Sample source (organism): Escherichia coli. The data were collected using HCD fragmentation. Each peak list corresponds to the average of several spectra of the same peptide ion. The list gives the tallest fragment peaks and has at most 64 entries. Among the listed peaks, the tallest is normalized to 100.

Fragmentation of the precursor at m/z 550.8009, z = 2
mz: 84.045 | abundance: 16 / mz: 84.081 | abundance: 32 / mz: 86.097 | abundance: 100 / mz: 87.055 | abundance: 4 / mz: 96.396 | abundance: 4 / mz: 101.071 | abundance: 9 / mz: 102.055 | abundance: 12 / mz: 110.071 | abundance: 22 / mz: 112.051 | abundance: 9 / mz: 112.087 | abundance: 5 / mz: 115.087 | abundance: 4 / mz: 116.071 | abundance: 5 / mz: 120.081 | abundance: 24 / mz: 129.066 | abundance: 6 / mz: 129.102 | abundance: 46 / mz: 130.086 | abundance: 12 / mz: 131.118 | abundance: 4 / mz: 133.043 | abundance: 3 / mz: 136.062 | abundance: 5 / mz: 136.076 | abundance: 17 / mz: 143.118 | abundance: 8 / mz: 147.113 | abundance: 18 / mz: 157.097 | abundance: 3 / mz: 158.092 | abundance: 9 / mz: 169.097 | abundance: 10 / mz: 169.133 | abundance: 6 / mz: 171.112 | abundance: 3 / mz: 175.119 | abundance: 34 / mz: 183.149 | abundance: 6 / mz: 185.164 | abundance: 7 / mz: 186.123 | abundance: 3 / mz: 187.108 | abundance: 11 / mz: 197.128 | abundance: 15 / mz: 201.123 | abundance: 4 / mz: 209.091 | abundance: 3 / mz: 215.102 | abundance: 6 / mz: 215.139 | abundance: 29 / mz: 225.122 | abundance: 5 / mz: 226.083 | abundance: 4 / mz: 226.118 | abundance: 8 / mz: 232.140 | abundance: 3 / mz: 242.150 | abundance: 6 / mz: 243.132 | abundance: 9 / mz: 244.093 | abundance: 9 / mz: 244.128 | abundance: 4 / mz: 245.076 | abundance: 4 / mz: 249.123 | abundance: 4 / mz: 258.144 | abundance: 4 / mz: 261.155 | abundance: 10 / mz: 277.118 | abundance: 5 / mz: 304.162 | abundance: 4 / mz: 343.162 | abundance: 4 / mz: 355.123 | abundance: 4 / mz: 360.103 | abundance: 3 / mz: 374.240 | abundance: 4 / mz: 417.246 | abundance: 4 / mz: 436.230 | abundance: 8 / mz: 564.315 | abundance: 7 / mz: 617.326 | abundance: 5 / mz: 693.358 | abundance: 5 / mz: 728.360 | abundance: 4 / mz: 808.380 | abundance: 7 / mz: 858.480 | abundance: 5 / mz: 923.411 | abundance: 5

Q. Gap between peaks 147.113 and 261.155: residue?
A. The two peaks differ by 114.042; this matches asparagine (N), residue mass 114.043.

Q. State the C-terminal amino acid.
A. Lysine, written K.

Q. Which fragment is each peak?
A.
y1: 147.113
y2: 261.155
y3: 374.240
y5: 617.326
b2: 243.132
y1-18: 129.102
y1-17: 130.086
y2-17: 244.128
y6-17: 728.360
b2-18: 225.122
a1: 102.055
a2: 215.139
E-18 immonium: 84.045
K-17 immonium: 84.081
L/I immonium: 86.097
N immonium: 87.055
Q immonium: 101.071

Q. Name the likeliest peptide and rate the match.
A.
- ELLQNELNK 99%

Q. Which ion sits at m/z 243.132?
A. m/z 243.132 is b2: the first 2 residues (EL), charge 1+.

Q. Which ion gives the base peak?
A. The signal at m/z 86.097 is annotated L/I immonium: the immonium ion of leucine or isoleucine.

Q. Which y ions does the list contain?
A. y1, y2, y3 and y5.

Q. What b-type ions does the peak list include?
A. b2.